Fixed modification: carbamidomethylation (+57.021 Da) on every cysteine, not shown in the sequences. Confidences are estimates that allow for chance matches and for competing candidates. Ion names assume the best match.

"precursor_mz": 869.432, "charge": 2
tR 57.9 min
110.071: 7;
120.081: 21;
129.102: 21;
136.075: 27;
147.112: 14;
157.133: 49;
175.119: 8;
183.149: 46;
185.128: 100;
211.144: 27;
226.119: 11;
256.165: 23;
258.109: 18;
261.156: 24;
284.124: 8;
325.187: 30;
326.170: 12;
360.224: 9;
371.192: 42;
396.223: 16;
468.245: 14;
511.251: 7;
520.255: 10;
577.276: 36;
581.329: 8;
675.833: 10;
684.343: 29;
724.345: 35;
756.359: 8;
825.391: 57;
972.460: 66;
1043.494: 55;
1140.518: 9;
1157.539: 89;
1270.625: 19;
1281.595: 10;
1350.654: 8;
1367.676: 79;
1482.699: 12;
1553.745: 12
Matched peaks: y1 = 147.112 | y2 = 261.156 | y3 = 360.224 | y4 = 520.255 | y5 = 577.276 | y6 = 724.345 | y7 = 825.391 | y8 = 972.460 | y9 = 1043.494 | y10 = 1157.539 | y11 = 1270.625 | y12 = 1367.676 | y12 2+ = 684.343 | y13 = 1482.699 | y14 = 1553.745 | b2 = 185.128 | b3 = 256.165 | b4 = 371.192 | b5 = 468.245 | b6 = 581.329 | y1-H2O = 129.102 | y10-NH3 = 1140.518 | y12-NH3 = 1350.654 | y12-NH3 2+ = 675.833 | a2 = 157.133 | PI-CO internal = 183.149 | PI internal = 211.144 | AAD internal = 258.109 | ADP internal = 284.124 | PIN internal = 325.187 | DPI internal = 326.170 | PINA internal = 396.223 | immonium F = 120.081
Rank 1: LAADPINAFTFGCVNK
Probability: 99%
Other contenders: nothing close
Mods: only the fixed ones; Elemental formula: C78H120N20O23S; Calculated monoisotopic mass: 1736.8556 Da; Intensity explained: 93%; Bonds covered: 14 of 15; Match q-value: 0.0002; Observed mass: 1736.849 Da; Order taken from the database: L1-A2

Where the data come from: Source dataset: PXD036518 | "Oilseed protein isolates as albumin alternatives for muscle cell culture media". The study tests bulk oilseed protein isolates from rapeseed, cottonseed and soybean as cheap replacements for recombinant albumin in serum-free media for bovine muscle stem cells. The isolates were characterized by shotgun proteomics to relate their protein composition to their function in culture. The sample was digested using trypsin. How were the spectra acquired? On Orbitrap Exploris 480, using HCD.